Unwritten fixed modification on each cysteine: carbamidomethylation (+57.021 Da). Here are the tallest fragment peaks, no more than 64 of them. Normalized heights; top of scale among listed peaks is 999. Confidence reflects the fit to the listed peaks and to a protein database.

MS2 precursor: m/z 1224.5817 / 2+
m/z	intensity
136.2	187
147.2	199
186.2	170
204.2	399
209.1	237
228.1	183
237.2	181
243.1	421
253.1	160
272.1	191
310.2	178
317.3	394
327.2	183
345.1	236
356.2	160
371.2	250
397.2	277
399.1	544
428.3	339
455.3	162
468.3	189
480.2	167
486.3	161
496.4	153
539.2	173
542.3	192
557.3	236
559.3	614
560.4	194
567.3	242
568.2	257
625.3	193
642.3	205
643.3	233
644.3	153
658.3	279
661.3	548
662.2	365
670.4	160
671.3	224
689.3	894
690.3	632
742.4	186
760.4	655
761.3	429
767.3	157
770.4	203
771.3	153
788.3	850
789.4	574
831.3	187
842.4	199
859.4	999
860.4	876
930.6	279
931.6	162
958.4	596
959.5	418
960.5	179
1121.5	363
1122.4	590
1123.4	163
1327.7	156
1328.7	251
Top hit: YESGDHVAVYPAN[Deamidated]DSALVNQLGK, moderate, 70%; other, very weak, 30%
Precursor neutral mass: 2447.149 Da
Annotation:
* 147.2 = y1
* 186.2 = y2-H2O
* 204.2 = y2
* 317.3 = y3
* 428.3 = y4-NH3
* 542.3 = y5-NH3
* 559.3 = y5
* 560.4 = y5 isotope
* 658.3 = y6
* 661.3 = a6
* 671.3 = b6-H2O
* 689.3 = b6
* 760.4 = a7 or b14++
* 770.4 = b7-H2O
* 788.3 = b7
* 831.3 = a8 or y16++
* 842.4 = y8
* 859.4 = b8
* 958.4 = b9
* 959.5 = b9 isotope
* 1121.5 = b10
* 1327.7 = y13

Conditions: Source organism: Homo sapiens. The sample: run type: fraction series; strain: HCCLM3; material: cultured cells; health: hepatocellular carcinoma; medium: DMEM with 10% fetal bovine serum; extract: whole-cell lysate tryptic peptides, high-pH reversed-phase fractionated; fraction: 3. Proteolysis was carried out with trypsin. Instrument = Q Exactive HF; fragmentation = HCD. MS2 resolution: low (0.5 m/z tolerance).